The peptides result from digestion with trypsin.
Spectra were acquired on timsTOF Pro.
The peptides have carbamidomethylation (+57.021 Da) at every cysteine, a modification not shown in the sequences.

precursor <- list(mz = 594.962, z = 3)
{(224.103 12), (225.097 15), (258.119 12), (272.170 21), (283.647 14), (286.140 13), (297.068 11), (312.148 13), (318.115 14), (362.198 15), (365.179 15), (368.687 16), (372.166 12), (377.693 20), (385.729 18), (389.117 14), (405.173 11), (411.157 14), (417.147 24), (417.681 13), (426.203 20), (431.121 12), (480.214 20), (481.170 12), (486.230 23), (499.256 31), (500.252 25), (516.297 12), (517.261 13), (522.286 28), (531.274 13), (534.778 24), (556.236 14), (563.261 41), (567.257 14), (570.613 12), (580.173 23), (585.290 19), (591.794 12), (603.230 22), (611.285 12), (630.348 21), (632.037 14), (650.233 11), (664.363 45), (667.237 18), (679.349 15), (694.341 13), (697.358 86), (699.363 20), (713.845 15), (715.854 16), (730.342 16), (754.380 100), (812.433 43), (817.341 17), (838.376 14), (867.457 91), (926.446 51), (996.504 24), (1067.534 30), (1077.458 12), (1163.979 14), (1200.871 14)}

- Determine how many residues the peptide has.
  The peptide is 16 residues long.

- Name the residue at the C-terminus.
  Lysine (K)

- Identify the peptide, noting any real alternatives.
  WLGEVMAEIGPTHSQK
Confidence in the match: 99%
Other candidates: -

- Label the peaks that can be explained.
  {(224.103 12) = ?, (225.097 15) = ?, (258.119 12) = ?, (272.170 21) = a2+, (283.647 14) = ?, (286.140 13) = ?, (297.068 11) = ?, (312.148 13) = ?, (318.115 14) = ?, (362.198 15) = y3+, (365.179 15) = ?, (368.687 16) = y7-H2O++, (372.166 12) = ?, (377.693 20) = y7++, (385.729 18) = ?, (389.117 14) = ?, (405.173 11) = ?, (411.157 14) = ?, (417.147 24) = ?, (417.681 13) = ?, (426.203 20) = ?, (431.121 12) = ?, (480.214 20) = ?, (481.170 12) = ?, (486.230 23) = b4+, (499.256 31) = y4+, (500.252 25) = ?, (516.297 12) = ?, (517.261 13) = ?, (522.286 28) = ?, (531.274 13) = ?, (534.778 24) = ?, (556.236 14) = ?, (563.261 41) = ?, (567.257 14) = ?, (570.613 12) = ?, (580.173 23) = ?, (585.290 19) = b5+, (591.794 12) = ?, (603.230 22) = ?, (611.285 12) = ?, (630.348 21) = ?, (632.037 14) = ?, (650.233 11) = ?, (664.363 45) = ?, (667.237 18) = ?, (679.349 15) = y6-H2O+, (694.341 13) = ?, (697.358 86) = y6+, (699.363 20) = ?, (713.845 15) = y13++, (715.854 16) = ?, (730.342 16) = ?, (754.380 100) = y7+, (812.433 43) = ?, (817.341 17) = ?, (838.376 14) = ?, (867.457 91) = y8+, (926.446 51) = ?, (996.504 24) = y9+, (1067.534 30) = y10+, (1077.458 12) = ?, (1163.979 14) = ?, (1200.871 14) = ?}

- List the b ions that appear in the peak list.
  b4 and b5.

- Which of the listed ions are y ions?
  y3, y4, y6, y7, y8, y9, y10 and y13.

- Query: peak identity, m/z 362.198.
  Identity of m/z 362.198: y3+ - the last 3 residues (SQK), charge 1+.